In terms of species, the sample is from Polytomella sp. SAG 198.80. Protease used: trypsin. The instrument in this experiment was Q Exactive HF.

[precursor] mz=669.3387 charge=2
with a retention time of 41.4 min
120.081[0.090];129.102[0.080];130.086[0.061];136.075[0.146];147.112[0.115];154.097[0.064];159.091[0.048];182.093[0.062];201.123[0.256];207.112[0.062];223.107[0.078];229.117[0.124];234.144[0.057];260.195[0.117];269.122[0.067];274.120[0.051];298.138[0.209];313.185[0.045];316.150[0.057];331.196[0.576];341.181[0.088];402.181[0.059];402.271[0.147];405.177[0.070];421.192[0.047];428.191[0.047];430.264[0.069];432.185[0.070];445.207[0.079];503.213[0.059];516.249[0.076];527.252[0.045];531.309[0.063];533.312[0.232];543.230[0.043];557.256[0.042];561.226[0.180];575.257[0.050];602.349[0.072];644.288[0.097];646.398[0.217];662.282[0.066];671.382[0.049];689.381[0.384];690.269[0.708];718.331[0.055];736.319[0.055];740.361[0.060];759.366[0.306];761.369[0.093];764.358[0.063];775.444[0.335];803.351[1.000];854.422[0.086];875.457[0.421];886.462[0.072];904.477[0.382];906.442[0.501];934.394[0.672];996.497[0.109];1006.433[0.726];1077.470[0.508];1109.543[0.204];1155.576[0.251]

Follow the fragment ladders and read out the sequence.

The precursor ion (m/z 669.3387, charge 2+) has a neutral mass of 1336.663 Da.

y ions read from the C-terminal end; the starting point is water plus a proton (19.018):
y1 147.112: +128.094 = K
y2 234.144: +87.032 = S
y3 331.196: +97.052 = P
y4 430.264: +99.068 = V
y5 531.309: +101.045 = T
y6 602.349: +71.040 = A
y7 689.381: +87.032 = S
y8 875.457: +186.076 = W
Taking the last y ion from MH+ leaves 462.21 = a gap of unknown composition

b series, N-terminal end first, starting from the mass of a proton (1.007):
b2 229.117: +228.110 = possibly D + L/I, or E + V, or M + P (order not shown)
b3 316.150: +87.033 = S
b 736.319: +420.169 = a gap of unknown composition

Joining the ladders at b 316.150 and y 875.457: 147.07 = F

What the steps support is [228.110]SFWSATVPSK; they leave the rest open.

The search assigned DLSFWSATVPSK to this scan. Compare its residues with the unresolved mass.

228.110: DL, 228.111 by calculation
The peptide's calculated mass is 1336.666 Da.

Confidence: 0.99
Identified fragments:
ion	m/z
y3	331.20
y8	875.46
y7	689.38
a2	201.12
b3-H2O	298.14
b2	229.12
y1	147.11
Imm-F	120.08
y1-H2O	129.10
b4-H2O	445.21
y6	602.35
y4	430.26
y5	531.31
y1-NH3	130.09
b3	316.15
y2	234.14
b6	736.32
Imm-W	159.09
y3-H2O	313.19